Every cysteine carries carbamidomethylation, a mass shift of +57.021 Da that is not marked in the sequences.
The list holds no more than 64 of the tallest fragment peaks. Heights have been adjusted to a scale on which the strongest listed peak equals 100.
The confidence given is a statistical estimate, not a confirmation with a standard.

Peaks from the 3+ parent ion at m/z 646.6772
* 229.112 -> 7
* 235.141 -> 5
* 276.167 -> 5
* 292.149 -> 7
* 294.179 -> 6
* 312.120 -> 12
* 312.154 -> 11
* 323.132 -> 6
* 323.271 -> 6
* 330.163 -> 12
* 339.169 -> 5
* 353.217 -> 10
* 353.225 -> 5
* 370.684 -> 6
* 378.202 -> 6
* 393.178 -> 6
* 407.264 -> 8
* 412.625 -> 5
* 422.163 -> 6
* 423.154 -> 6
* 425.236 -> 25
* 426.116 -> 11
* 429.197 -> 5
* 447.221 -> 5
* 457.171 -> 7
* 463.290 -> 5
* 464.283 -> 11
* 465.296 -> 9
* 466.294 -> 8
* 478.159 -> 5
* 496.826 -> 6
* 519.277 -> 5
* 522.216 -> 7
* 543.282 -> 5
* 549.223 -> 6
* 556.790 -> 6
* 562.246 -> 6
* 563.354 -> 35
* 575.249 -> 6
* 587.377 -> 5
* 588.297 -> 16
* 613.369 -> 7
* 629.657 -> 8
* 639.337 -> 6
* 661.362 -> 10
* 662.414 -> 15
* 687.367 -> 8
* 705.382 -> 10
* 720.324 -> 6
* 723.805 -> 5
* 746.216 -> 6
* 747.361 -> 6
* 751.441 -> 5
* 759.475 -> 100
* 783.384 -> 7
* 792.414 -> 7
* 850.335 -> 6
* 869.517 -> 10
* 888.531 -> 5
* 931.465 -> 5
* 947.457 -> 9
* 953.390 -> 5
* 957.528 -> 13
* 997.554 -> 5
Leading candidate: DLTLYVSDGSQPVVGLFK, probability 99%
Calculated monoisotopic mass: 1937.0146 Da
Precursor error: -2.5 ppm
Matched intensity: 50%
Backbone bonds with an ion: 9 of 17
Precursor neutral mass: 1937.010 Da
Order not fixed by the main ion series: D1-T3, L4-V6, D8-Q11, F17-K18
Ions assigned: 294.179 (y2), 312.154 (b3-H2O), 330.163 (b3), 353.217 (PVVG internal), 378.202 (TLY internal), 407.264 (y3), 425.236 (b4-H2O), 464.283 (y4), 563.354 (y5), 588.297 (b5-H2O), 613.369 (PVVGLF internal), 662.414 (y6), 687.367 (b6-H2O), 705.382 (b6), 759.475 (y7), 792.414 (b7), 957.528 (y9-NH3)

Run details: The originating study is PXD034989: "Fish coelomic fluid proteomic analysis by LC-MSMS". Enzymatic digestion was performed using trypsin. For these measurements the instrument was timsTOF Pro.